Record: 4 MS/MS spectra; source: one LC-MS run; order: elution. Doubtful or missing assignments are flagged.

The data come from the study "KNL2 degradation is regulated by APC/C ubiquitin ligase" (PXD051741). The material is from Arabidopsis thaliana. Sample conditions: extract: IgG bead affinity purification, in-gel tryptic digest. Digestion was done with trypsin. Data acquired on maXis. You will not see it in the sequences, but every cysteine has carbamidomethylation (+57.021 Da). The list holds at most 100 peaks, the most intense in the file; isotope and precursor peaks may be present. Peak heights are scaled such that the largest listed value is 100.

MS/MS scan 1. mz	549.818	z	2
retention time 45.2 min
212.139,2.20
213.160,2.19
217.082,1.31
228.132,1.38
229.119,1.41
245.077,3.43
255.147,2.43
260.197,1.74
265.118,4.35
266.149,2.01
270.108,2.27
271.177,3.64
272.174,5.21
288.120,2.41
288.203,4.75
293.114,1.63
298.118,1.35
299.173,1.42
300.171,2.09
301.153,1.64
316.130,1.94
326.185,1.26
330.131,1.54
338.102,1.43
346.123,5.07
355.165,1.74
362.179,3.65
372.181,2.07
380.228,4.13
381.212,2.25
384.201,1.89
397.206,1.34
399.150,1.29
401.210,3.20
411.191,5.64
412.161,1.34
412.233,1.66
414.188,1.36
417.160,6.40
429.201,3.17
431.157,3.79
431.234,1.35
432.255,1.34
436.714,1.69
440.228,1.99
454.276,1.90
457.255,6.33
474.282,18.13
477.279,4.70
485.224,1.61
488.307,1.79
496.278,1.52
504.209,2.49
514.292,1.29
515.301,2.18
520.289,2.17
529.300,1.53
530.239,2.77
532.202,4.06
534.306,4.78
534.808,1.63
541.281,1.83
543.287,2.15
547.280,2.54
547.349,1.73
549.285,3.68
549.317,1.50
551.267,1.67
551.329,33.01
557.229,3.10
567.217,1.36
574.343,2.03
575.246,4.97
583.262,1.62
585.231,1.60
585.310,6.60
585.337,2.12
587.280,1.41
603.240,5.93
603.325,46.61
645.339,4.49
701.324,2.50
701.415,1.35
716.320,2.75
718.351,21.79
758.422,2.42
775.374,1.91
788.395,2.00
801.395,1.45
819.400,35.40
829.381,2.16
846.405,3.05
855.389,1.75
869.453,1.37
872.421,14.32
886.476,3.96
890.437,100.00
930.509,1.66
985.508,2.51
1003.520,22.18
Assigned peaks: none made
First choice: none found

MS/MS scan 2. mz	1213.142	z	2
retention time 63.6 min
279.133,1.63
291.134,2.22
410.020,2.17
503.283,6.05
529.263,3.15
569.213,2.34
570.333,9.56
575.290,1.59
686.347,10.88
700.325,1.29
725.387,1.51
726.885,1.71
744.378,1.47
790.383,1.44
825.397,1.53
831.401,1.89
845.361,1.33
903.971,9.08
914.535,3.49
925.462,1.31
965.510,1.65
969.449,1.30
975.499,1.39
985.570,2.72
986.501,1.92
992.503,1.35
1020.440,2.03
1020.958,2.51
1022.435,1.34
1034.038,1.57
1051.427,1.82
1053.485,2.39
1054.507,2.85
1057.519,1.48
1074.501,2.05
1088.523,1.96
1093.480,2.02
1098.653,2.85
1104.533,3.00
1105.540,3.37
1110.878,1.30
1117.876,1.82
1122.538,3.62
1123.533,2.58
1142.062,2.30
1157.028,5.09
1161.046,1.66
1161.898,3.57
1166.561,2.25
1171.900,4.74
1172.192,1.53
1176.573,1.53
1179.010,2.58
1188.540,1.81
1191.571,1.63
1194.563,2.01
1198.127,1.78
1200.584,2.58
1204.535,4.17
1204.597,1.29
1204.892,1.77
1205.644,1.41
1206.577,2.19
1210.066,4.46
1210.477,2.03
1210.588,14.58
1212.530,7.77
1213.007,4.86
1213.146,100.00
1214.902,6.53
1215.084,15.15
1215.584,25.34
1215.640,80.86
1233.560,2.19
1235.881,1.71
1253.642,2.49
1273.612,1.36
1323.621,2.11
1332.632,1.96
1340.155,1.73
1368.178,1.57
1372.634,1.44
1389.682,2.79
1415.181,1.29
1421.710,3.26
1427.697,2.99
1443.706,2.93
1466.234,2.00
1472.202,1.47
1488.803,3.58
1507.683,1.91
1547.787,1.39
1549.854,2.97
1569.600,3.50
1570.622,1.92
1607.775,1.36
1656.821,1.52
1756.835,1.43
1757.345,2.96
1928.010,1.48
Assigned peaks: none made
First choice: no confident match

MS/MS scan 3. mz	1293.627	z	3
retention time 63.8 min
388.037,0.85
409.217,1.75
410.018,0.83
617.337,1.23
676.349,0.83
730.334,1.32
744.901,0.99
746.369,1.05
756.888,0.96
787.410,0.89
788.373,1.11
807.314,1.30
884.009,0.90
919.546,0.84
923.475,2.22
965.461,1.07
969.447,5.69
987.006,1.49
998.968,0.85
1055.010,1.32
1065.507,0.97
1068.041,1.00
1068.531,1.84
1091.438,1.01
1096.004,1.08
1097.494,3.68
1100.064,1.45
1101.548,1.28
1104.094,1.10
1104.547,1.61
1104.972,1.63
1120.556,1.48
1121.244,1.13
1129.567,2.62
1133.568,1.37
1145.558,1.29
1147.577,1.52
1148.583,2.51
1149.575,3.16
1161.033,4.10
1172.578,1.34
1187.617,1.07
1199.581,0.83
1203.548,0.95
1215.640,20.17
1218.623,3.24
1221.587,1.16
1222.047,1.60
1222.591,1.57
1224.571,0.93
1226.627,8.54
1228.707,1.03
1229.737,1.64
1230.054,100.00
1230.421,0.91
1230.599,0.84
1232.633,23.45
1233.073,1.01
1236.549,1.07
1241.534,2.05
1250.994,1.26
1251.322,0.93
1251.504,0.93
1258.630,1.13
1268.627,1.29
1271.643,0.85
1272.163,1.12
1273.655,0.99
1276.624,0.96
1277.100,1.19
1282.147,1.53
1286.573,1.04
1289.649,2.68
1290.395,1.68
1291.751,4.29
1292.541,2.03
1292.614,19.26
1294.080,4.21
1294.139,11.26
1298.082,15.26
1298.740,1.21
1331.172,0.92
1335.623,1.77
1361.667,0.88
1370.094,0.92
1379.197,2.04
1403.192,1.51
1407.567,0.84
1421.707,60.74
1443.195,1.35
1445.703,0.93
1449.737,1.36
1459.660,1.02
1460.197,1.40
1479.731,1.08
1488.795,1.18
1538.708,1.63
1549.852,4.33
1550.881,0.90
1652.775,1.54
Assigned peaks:
  1055.010 y19^2
  1104.547 y20^2
  1133.568 y10-H2O
  1199.581 b21^2
  1226.627 y22^2
  1361.667 y24^2
First choice: GDSKSCVEFFNRMIVEGTRPSQTTLTSILMACSR (tentative, 60%)

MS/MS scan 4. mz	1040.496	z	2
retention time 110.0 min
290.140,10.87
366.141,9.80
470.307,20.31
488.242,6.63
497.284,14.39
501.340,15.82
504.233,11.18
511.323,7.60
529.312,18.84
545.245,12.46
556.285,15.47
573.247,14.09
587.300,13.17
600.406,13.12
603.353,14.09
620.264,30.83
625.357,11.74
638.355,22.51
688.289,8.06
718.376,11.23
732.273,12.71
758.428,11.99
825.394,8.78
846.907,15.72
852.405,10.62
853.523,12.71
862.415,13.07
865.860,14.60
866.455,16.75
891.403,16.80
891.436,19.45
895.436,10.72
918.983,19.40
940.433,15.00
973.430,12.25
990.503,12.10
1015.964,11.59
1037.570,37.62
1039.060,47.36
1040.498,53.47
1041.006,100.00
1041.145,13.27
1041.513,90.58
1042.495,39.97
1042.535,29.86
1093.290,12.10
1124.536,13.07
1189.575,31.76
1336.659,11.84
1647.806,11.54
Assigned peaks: none made
First choice: no reliable match